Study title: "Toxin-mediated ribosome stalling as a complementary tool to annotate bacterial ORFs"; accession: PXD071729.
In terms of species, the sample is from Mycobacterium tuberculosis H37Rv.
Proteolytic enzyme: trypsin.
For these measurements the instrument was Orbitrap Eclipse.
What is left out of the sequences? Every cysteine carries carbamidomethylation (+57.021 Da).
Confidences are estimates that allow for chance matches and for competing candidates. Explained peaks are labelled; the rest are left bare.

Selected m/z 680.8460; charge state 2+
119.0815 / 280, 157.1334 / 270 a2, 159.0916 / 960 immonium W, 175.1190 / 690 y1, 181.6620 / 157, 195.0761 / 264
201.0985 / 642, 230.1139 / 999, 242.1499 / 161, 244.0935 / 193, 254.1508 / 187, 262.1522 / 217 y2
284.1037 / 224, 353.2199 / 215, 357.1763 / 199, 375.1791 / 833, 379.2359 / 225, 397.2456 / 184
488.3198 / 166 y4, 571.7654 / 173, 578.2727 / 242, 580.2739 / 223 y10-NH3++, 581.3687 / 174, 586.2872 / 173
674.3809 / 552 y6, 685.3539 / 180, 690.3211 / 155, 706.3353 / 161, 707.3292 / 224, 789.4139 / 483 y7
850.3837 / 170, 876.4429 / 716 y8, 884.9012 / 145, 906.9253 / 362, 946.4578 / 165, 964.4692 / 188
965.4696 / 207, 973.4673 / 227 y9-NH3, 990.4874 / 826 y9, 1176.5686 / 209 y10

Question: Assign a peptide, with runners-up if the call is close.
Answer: {"ALWNSN[Deamidated]GELISR": 0.99}

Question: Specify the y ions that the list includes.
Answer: y1, y2, y4, y6, y7, y8, y9 and y10.

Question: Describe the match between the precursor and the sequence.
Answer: The calculated m/z comes out at 680.8464, for an error of -0.6 ppm.

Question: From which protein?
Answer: Phthiodiolone/phenolphthiodiolone dimycocerosates ketoreductase (Rv2951c, P9WIB7), residues 156 to 167.